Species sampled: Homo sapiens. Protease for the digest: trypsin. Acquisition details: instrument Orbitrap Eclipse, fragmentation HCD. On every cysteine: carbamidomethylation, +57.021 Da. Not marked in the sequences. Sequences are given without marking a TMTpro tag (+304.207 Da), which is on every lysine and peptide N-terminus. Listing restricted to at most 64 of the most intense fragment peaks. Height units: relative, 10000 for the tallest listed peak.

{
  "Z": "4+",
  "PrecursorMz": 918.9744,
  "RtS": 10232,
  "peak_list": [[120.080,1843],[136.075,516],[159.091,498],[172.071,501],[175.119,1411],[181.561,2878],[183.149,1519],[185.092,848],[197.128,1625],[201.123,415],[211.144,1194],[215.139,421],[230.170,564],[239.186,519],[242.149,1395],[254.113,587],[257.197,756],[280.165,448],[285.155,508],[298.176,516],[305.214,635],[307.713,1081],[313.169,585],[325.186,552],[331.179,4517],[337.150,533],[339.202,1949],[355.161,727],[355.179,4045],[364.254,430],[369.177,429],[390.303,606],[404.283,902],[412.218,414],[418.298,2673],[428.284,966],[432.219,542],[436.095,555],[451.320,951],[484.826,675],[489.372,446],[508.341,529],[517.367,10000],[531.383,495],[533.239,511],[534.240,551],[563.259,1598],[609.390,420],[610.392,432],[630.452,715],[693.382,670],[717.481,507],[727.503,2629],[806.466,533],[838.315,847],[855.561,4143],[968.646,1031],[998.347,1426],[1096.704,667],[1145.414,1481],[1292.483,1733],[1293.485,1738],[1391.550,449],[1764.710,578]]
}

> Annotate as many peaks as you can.
120.080 imm F, 172.071 internal GN, 175.119 y1, 183.149 internal PL-CO, 185.092 internal PS, 197.128 internal VP, 201.123 internal TV, 211.144 internal PL, 215.139 internal LT, 242.149 internal LQ, 285.155 internal LGN, 305.214 cleaved tag, 339.202 internal PLQ, 390.303 a1, 418.298 b1, 432.219 y3, 436.095 internal CCD, 489.372 a2, 517.367 b2, 563.259 y4, 727.503 b4, 838.315 y6, 855.561 b5, 968.646 b6, 998.347 y7, 1096.704 b7, 1145.414 y8, 1292.483 y9, 1293.485 y9 M+1, 1391.550 y10

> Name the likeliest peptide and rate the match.
LVPLQIQLTTLGNLTPSSTVFFCCDMQER [99%]

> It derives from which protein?
Isochorismatase domain-containing protein 1 (ISOC1, Q96CN7), residues 97 to 125.

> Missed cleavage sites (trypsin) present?
No missed cleavages.